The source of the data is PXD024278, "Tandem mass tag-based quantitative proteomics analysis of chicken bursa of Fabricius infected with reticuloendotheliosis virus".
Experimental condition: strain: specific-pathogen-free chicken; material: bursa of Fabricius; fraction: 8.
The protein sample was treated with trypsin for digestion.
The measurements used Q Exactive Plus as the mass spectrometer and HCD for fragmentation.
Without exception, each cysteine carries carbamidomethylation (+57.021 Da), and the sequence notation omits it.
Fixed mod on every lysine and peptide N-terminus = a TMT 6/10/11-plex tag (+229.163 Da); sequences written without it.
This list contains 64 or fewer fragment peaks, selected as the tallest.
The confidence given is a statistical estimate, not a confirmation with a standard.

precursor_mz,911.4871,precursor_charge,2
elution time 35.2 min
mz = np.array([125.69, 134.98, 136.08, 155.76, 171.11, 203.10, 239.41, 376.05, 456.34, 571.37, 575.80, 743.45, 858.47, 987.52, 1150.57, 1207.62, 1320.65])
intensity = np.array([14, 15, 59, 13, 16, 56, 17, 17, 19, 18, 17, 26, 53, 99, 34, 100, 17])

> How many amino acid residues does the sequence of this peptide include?
Residues: 15.

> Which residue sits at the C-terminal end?
Serine, written S.

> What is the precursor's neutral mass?
By the relation M = (m/z − 1.00728) × 2, M is 1820.960 Da.

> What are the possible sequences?
ILDTADEYGLLSVPS
Confidence in the match: 99%
Also possible: none in contention

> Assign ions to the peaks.
136.08 = Imm-Y | 171.11 = int GL | 203.10 = y2 | 456.34 = b2 | 571.37 = b3 | 743.45 = b5 | 858.47 = b6 | 987.52 = b7 | 1150.57 = b8 | 1207.62 = b9

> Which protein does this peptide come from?
Endoplasmic reticulum lectin (ERLEC1, A0A8V0YZ57), residues 463 to 477.